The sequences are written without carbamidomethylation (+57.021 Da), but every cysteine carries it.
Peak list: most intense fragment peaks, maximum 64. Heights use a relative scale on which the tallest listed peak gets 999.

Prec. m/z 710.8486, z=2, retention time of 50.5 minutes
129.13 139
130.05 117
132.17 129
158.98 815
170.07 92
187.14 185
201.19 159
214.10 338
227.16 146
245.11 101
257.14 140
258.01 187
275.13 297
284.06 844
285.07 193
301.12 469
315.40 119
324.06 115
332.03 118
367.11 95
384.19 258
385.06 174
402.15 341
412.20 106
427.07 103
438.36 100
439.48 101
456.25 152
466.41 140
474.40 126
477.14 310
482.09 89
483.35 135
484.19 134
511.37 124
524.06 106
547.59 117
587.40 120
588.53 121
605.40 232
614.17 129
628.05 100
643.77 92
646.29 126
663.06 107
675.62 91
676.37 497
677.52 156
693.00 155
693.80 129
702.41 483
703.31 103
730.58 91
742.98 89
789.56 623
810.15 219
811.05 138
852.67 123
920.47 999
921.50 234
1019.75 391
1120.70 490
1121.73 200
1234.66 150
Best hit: WNTVMLAQSDQK
Estimated confidence: 99%
PTMs: none | Elemental formula: C61H97N17O20S | Theoretical neutral mass: 1419.6816 Da | Share of listed intensity explained: 52% | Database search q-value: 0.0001 | Order not shown by the fragments: S9-D10, Q11-K12
Explained peaks: 920.47 y_8; 284.06 b_2-17; 789.56 y_7; 676.37 y_6; 1120.70 y_10; 301.12 b_2; 1019.75 y_9; 402.15 b_3; 477.14 y_4; 275.13 y_2; 384.19 b_3-18; 921.50 y_8 iso1; 605.40 y_5; 1121.73 y_10 iso1; 677.52 y_6 iso1; 1234.66 y_11; 257.14 y_2-18; 129.13 y_1-18; 483.35 b_4-18; 614.17 b_5-18; 587.40 y_5-18

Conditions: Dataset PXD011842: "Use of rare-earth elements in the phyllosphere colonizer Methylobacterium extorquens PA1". Biological source: Methylorubrum extorquens PA1. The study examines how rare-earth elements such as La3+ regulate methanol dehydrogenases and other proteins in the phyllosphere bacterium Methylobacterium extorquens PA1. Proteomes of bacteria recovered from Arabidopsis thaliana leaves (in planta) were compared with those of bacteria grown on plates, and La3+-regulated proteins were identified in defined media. Experimental condition: strain: PA1; material: bacterial cells; setting: in planta (Arabidopsis thaliana phyllosphere). Proteins were subjected to digestion with trypsin. Instrument = Orbitrap Fusion; fragmentation = HCD. Fragment masses are of low resolution, good to about 0.5 m/z.